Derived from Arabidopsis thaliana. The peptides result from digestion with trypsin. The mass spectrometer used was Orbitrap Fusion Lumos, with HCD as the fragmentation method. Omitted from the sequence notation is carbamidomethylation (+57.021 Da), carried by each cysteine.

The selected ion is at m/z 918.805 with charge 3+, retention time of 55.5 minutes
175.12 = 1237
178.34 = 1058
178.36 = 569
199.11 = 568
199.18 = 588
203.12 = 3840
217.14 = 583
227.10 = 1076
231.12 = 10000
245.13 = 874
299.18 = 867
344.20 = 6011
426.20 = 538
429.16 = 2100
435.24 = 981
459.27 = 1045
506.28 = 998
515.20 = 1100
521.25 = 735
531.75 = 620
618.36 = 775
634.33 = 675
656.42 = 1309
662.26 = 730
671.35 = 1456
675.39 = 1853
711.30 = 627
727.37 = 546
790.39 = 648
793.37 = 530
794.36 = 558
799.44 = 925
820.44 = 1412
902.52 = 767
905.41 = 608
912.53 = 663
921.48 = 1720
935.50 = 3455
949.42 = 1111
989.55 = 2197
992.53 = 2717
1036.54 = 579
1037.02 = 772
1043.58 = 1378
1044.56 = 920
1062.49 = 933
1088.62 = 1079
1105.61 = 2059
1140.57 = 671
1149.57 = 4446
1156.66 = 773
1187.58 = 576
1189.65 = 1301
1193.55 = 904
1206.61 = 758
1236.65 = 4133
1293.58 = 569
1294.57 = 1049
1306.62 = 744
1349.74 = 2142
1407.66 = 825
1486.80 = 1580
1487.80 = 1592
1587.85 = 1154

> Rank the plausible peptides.
  VMLLPESDPNATHIMIATGTGVAPYR | 0.99

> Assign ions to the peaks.
b2 = 231.12, b3 = 344.20, y22(2+) = 1149.57, y12 = 1236.65, a2 = 203.12, y18(2+) = 935.50, y10 = 992.53, y13 = 1349.74, PESD internal = 429.16, y11 = 1105.61, y9 = 921.48, y14 13C = 1487.80, y14 = 1486.80, y8 = 820.44, y1 = 175.12, y15 = 1587.85, PE internal = 227.10, y4 = 506.28, y3 = 435.24, y4-17(2+) = 245.13, PNATH internal = 521.25, PNATHI internal = 634.33, y22-18(2+) = 1140.57, PE-28 internal = 199.11

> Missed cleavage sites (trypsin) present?
There are none.

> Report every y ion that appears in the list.
y1, y3, y4, y8, y9, y10, y11, y12, y13, y14, y15, y18 and y22.

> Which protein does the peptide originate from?
Ferredoxin--NADP reductase, root isozyme 2, chloroplastic (RFNR2, Q9S9P8), residues 222 to 247 (other genes whose proteins hold it: 2).